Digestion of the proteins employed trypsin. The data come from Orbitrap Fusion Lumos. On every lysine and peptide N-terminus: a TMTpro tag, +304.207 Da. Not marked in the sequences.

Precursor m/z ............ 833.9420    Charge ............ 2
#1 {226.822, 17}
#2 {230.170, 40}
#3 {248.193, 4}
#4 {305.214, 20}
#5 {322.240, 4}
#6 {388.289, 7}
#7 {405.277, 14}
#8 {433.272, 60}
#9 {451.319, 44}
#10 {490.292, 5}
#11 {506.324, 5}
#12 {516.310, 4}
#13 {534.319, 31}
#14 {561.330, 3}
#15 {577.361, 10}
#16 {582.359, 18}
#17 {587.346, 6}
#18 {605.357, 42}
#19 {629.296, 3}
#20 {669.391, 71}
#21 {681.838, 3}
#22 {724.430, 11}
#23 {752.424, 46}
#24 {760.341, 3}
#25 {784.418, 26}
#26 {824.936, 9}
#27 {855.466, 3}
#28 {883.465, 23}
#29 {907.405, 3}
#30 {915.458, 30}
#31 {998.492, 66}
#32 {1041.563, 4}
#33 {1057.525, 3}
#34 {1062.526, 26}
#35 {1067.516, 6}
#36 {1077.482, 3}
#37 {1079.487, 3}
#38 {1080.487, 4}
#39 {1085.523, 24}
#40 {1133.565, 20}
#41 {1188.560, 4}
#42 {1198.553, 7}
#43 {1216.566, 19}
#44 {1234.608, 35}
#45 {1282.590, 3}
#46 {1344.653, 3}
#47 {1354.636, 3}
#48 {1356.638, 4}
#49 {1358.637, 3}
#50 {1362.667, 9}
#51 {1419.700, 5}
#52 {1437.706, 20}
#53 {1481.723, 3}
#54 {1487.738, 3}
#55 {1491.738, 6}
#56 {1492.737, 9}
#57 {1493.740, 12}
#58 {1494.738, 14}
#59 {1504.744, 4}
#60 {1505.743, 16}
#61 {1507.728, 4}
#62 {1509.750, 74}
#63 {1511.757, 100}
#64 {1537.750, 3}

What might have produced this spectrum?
{"QTAFMDSMK": "99%"}

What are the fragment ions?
{"305.21": "tag ion", "405.28": "a1", "433.27": "b1", "451.32": "y1", "506.32": "a2", "516.31": "b2-H2O", "534.32": "b2", "577.36": "a3", "582.36": "y2", "587.35": "b3-H2O", "605.36": "b3", "669.39": "y3", "724.43": "a4", "752.42": "b4", "784.42": "y4", "824.94": "parent-H2O^2", "855.47": "a5", "883.47": "b5", "915.46": "y5", "998.49": "b6", "1057.53": "a7", "1062.53": "y6", "1067.52": "b7-H2O", "1085.52": "b7", "1133.57": "y7", "1198.55": "b8-H2O", "1216.57": "b8", "1234.61": "y8"}

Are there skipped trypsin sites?
Missed sites: 0.

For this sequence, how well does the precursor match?
Theory gives m/z 833.9430; the error is then -1.3 ppm.

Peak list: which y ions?
y1, y2, y3, y4, y5, y6, y7 and y8.

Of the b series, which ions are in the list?
b1, b2, b3, b4, b5, b6, b7 and b8.